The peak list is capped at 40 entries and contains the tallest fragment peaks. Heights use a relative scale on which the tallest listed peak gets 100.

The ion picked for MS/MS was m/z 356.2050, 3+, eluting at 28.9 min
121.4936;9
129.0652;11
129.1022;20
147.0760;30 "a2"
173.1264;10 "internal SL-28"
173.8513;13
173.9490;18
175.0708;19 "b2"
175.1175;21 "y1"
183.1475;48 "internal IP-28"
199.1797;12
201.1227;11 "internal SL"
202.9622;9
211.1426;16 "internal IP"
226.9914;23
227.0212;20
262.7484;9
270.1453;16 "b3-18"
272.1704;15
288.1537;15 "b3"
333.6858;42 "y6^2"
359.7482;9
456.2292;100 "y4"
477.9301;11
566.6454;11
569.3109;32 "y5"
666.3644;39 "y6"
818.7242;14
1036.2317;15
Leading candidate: SSLIPISGHR
Confidence: 0.99
Molecular formula: C46H79N15O14; Calculated mass: 1065.5931 Da; Error: +0.1 ppm; Explained intensity: 65%; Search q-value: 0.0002; Source protein: Histone deacetylase complex subunit SAP130 (SAP130, Q9H0E3); Location: 454-463; Taxon: Homo sapiens; Measured neutral mass: 1065.593 Da; Residues whose order the peaks leave open: S7-H9

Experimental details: The sample was obtained from Homo sapiens. The sample: treatment: bait: KAT6A-TIF2 fusion. Proteolysis was carried out with trypsin. MS/MS on Orbitrap Exploris 480, fragmentation by HCD.